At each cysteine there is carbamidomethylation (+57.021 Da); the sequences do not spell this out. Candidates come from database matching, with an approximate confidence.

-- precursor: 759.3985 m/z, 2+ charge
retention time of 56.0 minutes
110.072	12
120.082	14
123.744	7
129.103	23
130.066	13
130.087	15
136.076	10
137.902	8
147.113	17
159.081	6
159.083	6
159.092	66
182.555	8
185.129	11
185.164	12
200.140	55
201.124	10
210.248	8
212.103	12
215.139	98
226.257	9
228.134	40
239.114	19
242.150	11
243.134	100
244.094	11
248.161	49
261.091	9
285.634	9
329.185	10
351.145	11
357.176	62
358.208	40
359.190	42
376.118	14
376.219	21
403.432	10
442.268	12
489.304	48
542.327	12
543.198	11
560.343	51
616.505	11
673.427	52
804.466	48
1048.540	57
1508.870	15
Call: LENLDEMIALQTK
Probability correct: 0.99
Formula: C65H112N16O23S
Precursor error: +1.2 ppm
Share of listed intensity explained: 75%
Bonds covered: 10 of 12
Species: Homo sapiens
Precursor neutral mass: 1516.782 Da
Order not fixed by the main ion series: L1-E2, D5-E6
Peak identities:
243.13: b2
215.14: a2
357.18: b3
1048.54: y9
200.14: int. NL-CO
673.43: y6
560.34: y5
248.16: y2
489.30: y4
804.47: y7
359.19: y3-NH3
358.21: y3-H2O
228.13: int. NL
129.10: y1-H2O
376.22: y3
147.11: y1
130.09: y1-NH3
376.12: int. DEM
542.33: y5-H2O
244.09: int. EN
185.13: int. IA
242.15: int. LQ
329.19: a3
261.09: int. EM

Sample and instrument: Species sampled: Homo sapiens. Fragmentation: HCD.